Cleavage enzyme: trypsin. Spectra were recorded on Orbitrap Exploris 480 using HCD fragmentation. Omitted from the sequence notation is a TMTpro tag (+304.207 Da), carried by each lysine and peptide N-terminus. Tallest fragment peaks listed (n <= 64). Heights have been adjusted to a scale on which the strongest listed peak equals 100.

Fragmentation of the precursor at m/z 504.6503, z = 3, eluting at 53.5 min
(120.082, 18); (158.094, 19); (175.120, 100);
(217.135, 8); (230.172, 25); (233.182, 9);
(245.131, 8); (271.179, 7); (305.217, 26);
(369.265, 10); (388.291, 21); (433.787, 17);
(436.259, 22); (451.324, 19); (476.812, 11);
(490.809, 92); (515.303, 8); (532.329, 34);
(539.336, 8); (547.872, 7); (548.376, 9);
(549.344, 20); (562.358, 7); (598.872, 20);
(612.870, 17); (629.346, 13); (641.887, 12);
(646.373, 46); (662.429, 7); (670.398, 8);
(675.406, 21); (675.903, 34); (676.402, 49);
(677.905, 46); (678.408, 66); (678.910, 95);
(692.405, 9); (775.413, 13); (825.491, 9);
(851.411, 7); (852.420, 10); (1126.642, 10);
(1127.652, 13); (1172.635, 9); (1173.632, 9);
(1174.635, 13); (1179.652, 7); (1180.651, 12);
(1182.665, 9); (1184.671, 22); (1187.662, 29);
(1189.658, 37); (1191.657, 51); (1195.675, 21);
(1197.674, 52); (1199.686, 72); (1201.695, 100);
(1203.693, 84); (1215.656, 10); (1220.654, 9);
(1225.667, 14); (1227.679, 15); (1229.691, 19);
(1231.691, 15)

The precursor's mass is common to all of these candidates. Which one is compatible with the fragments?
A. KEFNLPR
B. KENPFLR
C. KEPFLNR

B, i.e. KENPFLR.

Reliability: 99%
Annotation: 120.082 [F immonium], 158.094 [y1-17], 175.120 [y1], 271.179 [y2-17], 305.217 [cleaved tag], 369.265 [b1^2], 433.787 [b2^2], 490.809 [b3^2], 515.303 [y4-17], 532.329 [y4], 539.336 [b4^2], 612.870 [b5^2], 629.346 [y5-17], 646.373 [y5], 775.413 [y6]